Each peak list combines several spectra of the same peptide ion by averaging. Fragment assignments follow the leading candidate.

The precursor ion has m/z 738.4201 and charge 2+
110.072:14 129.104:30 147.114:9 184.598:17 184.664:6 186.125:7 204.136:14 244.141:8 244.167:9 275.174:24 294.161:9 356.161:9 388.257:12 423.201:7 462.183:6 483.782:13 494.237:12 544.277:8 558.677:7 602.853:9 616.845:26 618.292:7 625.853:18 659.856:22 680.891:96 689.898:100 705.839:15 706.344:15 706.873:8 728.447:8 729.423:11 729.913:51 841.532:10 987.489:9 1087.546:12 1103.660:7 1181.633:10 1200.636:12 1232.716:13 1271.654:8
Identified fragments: {"244.17": "y2", "728.45": "y7", "841.53": "y8", "1103.66": "y10", "244.14": "b2", "616.85": "b11(2+)", "680.89": "b12(2+)", "356.16": "b3-NH3", "618.29": "b5-NH3", "729.42": "parent-H2O(2+)", "729.91": "parent-NH3(2+)"}
Interpretation: SREVYIVATGRKP (confidence 99%)
Calculated mass: 1474.8256 Da
Backbone bonds with an ion: 6 of 12
Organism: Escherichia coli
Stretches of unproven order: S1-R2, V4-Y5, V7-R11

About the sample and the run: The sample was obtained from Escherichia coli. Peptide fragmentation: HCD.